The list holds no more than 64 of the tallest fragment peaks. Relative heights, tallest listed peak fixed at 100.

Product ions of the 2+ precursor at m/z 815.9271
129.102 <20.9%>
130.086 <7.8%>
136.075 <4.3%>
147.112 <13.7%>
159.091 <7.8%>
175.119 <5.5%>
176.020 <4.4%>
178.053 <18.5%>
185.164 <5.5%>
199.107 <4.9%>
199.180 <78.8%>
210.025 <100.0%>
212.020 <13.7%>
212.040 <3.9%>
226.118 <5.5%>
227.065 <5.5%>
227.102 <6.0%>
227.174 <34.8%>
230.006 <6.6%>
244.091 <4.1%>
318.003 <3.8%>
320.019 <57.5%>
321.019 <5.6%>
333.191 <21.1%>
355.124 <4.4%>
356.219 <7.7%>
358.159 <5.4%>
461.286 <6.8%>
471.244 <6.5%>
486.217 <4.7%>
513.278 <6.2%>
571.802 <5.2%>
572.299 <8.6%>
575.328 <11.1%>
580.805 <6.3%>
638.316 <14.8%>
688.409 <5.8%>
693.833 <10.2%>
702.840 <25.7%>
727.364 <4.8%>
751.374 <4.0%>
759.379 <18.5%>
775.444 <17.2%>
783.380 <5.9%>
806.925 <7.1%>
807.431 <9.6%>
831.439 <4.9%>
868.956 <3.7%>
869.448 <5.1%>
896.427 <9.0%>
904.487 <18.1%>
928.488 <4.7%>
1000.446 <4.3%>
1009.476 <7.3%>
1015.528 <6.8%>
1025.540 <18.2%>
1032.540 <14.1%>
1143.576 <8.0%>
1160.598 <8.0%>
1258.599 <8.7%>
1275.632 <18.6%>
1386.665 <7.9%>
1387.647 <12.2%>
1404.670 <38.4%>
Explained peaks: 147.112 y1+ +K; 333.191 y2+ +W; 461.286 y3+ +K; 575.328 y4+ +N; 688.409 y5+ +L; 775.444 y6+ +S; 904.487 y7+ +E; 1032.540 y8+ +Q; 1160.598 y9+ +Q; 580.805 y9++; 1275.632 y10+ +D; 638.316 y10++; 1404.670 y11+ +E; 702.840 y11++; 759.379 y12++ +I; 227.174 b2+ +II; 356.219 b3+ +E; 471.244 b4+ +D; 727.364 b6+ +QQ; 129.102 y1-H2O+; 130.086 y1-NH3+; 1015.528 y8-NH3+; 1143.576 y9-NH3+; 571.802 y9-H2O++; 1258.599 y10-NH3+; 1386.665 y11-H2O+; 1387.647 y11-NH3+; 693.833 y11-H2O++; 199.180 a2+; 806.925 parent-H2O++; 244.091 internal DQ; 358.159 internal IED; 486.217 internal IEDQ; 159.091 immonium W; 807.431 parent-H2O++ isotope
Proposed sequence: IIEDQQESLNKWK - 99%
Modifications: none | Calculated mass: 1629.8362 Da | Intensity explained: 60% | Backbone bonds with an ion: 12 of 12 | Taxon: Homo sapiens | Neutral mass: 1629.840 Da | Stretches of unproven order: none

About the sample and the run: Species in the dataset: Homo sapiens and Mus musculus. Protein digestion was performed with trypsin. Tandem mass spectra were obtained on Q Exactive.